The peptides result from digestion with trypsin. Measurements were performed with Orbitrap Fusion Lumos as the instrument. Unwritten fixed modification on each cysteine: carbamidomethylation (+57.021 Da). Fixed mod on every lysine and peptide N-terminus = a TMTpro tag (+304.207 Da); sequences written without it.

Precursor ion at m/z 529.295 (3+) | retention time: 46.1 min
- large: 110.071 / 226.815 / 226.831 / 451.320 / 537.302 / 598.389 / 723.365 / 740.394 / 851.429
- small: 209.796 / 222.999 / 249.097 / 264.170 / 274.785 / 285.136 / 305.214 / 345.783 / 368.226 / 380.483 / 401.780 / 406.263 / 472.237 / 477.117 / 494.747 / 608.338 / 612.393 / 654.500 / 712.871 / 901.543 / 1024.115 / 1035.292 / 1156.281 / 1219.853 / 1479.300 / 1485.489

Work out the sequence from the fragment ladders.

The precursor has m/z 529.295 and charge 3+, which gives a neutral mass of 1584.863 Da.

Reading from the N-terminal end, the b series starts at a proton (1.007):
b1 406.263: +405.256 = T with the terminal +304.21
b2 537.302: +131.039 = M
b3 608.338: +71.036 = A
b4 723.365: +115.027 = D
b5 851.429: +128.064 = Q
How far from the last b ion to MH+ minus water? 716.43 = a gap, left open

Reading, N- to C-terminus: TMADQ<716.43> (unresolved stretches are given as masses).

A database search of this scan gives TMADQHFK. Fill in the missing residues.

The gap of 716.43 is HFK[TMTpro], calculated 716.429.
The peptide's calculated mass is 1584.858 Da.

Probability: 99%
Peak assignments: {"110.071": "imm H", "285.136": "internal HF", "305.214": "whole tag", "368.226": "y3^2", "406.263": "b1", "451.320": "y1", "494.747": "b6^2", "537.302": "b2", "598.389": "y2", "608.338": "b3", "723.365": "b4", "851.429": "b5"}